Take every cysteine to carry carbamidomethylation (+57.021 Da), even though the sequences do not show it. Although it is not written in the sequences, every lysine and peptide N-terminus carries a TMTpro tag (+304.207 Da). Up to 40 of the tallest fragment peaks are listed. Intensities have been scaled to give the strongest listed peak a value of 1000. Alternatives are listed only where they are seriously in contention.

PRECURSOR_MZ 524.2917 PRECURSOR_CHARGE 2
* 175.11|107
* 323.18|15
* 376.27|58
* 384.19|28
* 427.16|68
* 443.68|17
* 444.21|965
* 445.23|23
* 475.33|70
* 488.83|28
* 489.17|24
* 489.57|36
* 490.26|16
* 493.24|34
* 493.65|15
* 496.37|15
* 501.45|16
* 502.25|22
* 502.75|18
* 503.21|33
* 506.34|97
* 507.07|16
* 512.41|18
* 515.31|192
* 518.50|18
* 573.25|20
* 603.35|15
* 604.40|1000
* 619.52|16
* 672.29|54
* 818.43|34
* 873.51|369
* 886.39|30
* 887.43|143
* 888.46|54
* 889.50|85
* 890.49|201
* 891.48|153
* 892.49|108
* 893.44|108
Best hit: AVEPGDR
Confidence: confident
Alternative assignments: none in contention
Chemical formula: C38[13C]7H75N11[15N]2O15
Mass error: +0.7 ppm
Explained intensity: 67%
Backbone bonds with an ion: 4 of 6
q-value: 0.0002
Precursor neutral mass: 1046.569 Da
Peaks accounted for: 175.11 = y1 | 444.21 = y4 | 672.29 = y6 | 376.27 = b1 | 475.33 = b2 | 604.40 = b3 | 873.51 = b6 | 427.16 = y4-17 | 515.31 = precursor-18^2 | 445.23 = y4+i

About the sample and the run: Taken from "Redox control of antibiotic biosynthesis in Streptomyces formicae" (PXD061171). Sample from Streptomyces formicae. Sample details: material: whole-cell biomass; medium: SFM agar; time: 5 days growth. Protein cleavage by trypsin. Which instrument and fragmentation? Orbitrap Eclipse and CID. Low-resolution MS/MS; allow 0.5 m/z on fragment masses.